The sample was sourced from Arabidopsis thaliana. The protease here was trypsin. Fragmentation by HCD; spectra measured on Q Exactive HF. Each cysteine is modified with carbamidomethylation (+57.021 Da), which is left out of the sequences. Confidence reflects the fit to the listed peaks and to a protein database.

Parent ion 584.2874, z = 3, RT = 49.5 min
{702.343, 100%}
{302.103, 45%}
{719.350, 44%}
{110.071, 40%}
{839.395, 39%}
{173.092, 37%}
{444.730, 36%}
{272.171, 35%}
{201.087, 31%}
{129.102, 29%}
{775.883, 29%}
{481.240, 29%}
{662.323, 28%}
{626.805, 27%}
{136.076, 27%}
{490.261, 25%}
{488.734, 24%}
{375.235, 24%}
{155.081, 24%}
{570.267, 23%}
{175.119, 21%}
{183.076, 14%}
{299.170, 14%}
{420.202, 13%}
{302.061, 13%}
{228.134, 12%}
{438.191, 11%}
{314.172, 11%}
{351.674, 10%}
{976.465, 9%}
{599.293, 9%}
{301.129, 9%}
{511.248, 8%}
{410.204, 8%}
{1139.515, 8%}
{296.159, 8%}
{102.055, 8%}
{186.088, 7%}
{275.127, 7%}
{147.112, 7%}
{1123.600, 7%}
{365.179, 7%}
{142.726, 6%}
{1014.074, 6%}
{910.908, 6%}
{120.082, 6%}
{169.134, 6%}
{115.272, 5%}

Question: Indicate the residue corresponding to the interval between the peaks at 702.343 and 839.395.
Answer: The gap equals 137.052 and corresponds to histidine (H), which has a residue mass of 137.059.

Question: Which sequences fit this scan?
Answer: EALNALYHHPDDTVR
Posterior probability: 0.99

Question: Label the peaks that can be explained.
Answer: 175.119 [y1], 375.235 [y3], 490.261 [y4], 702.343 [y6], 351.674 [y6^2+], 839.395 [y7], 420.202 [y7^2+], 976.465 [y8], 488.734 [y8^2+], 1139.515 [y9], 570.267 [y9^2+], 626.805 [y10^2+], 662.323 [y11^2+], 719.350 [y12^2+], 775.883 [y13^2+], 201.087 [b2], 314.172 [b3], 183.076 [b2-H2O], 296.159 [b3-H2O], 410.204 [b4-H2O], 481.240 [b5-H2O], 102.055 [a1], 173.092 [a2], 186.088 [int NA], 228.134 [int LN], 275.127 [int HH], 299.170 [int ALN], 301.129 [int YH], 110.071 [immonium H], 136.076 [immonium Y]

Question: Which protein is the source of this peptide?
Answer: Transportin MOS14 (MOS14, Q8GUL2), residues 9 to 23 (not unique: other genes encoding it, 2).